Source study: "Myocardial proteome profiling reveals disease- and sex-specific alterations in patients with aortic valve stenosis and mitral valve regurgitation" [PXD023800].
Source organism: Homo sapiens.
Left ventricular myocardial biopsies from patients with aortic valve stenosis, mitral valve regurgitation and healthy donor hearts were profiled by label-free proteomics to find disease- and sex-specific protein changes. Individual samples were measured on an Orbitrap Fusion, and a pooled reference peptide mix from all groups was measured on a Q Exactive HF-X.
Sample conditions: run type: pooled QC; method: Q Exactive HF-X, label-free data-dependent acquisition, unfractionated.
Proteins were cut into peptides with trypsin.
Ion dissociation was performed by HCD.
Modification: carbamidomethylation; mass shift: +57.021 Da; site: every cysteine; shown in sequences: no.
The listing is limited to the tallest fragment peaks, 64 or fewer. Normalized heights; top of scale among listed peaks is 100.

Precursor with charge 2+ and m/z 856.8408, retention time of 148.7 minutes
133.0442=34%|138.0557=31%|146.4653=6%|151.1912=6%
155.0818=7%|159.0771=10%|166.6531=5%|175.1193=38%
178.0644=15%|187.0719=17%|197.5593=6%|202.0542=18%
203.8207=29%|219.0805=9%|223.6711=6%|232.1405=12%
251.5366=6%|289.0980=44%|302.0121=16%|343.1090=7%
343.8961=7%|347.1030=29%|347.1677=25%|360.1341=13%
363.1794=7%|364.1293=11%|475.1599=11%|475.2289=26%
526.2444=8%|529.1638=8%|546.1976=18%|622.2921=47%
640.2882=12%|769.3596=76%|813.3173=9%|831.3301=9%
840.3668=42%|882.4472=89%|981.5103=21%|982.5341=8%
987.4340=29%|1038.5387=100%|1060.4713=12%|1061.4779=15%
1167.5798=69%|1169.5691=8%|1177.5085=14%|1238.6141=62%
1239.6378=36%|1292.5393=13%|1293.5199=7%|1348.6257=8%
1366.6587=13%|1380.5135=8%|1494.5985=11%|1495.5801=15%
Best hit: AM[+15.9949]DSDW[+3.9949]FAENYMGR
Match confidence: 0.90
Modifications: oxidation on M2 and oxidation to kynurenine on W6
Molecular formula: C72H101N19O26S2
Intensity explained: 17%
Cleavages seen: 10 of 13
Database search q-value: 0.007
Species: Homo sapiens
Neutral mass: 1711.667 Da
Order taken from the database: A1-M2, D3-S4, A8-E9
Fragment matches:
- y7, 840.3668
- y1, 175.1193
- y8, 987.4340
- y9, 1177.5085
- y10, 1292.5393
- y5, 640.2882
- y2, 232.1405
- y12, 1494.5985
- b2, 219.0805
- y4, 526.2444
- y3, 363.1794
- b2-CH4SO, 155.0818